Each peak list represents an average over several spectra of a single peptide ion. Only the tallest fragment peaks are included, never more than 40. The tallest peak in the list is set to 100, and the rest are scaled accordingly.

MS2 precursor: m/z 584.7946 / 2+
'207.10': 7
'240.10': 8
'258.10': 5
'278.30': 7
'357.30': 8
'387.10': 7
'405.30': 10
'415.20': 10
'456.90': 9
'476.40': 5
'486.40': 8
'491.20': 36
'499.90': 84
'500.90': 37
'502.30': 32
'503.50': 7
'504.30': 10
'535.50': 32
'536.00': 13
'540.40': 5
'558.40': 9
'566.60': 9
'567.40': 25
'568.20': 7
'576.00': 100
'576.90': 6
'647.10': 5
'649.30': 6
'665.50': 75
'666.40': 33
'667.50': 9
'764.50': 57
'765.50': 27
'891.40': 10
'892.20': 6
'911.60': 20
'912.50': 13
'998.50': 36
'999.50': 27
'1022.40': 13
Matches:
  VASFVYSHMK - 99%
PTMs: none; Calculated monoisotopic mass: 1167.5747 Da; Explained intensity: 76%; Bond coverage: 9 of 9; Protein: Vitellogenin-2 (VTG2, P02845); Residues: 583-592; Organism: Gallus gallus
Fragment ions: y2 (278.30), y3 (415.20), y4 (502.30), y5 (665.50), y6 (764.50), y7 (911.60), y8 (998.50), y8²⁺ (499.90), y9²⁺ (535.50), b3 (258.10), b4 (405.30), b5 (504.30), b8 (891.40), b9 (1022.40), b3-H2O (240.10), b4-H2O (387.10), b5-H2O (486.40), b6-H2O (649.30), a5 (476.40), precursor-H2O²⁺ (576.00), y5 iso1 (666.40), y6 iso1 (765.50), y7 iso1 (912.50), y8 iso1 (999.50)

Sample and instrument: Derived from Gallus gallus. Fragmentation = CID. The fragment scans are low resolution (about ±0.5 m/z).